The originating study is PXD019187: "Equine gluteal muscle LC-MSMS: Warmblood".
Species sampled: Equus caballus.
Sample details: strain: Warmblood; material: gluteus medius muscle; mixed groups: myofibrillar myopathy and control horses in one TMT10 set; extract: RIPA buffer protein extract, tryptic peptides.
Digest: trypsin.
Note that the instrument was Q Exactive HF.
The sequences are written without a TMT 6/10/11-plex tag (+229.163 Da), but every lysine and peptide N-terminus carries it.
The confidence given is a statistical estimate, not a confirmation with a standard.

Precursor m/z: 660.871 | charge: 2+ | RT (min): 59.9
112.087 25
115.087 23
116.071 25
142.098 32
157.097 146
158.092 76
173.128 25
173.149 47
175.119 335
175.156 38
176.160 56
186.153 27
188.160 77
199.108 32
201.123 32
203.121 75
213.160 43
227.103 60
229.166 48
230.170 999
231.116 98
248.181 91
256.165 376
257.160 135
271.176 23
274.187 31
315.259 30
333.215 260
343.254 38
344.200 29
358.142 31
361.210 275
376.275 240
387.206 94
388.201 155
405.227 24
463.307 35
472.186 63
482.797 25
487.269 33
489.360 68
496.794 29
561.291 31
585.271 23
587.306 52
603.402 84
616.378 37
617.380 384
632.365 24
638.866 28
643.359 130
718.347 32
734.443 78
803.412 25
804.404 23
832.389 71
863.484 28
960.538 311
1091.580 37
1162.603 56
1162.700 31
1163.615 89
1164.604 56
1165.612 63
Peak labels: 376.275 y1+, 489.360 y2+, 603.402 y3+, 734.443 y4+, 863.484 y5+, 960.538 y6+, 361.210 b1+, 587.306 b3+, 718.347 b4+, 832.389 b5+, 333.215 a1+, 804.404 a5+, 358.142 int(PEM), 472.186 int(PEMN), 585.271 int(PEMNL), 230.170 cleaved tag
What it could be:
  MPEMNLK	0.50
  MPEMNIK	0.50
Observed mass: 1319.727 Da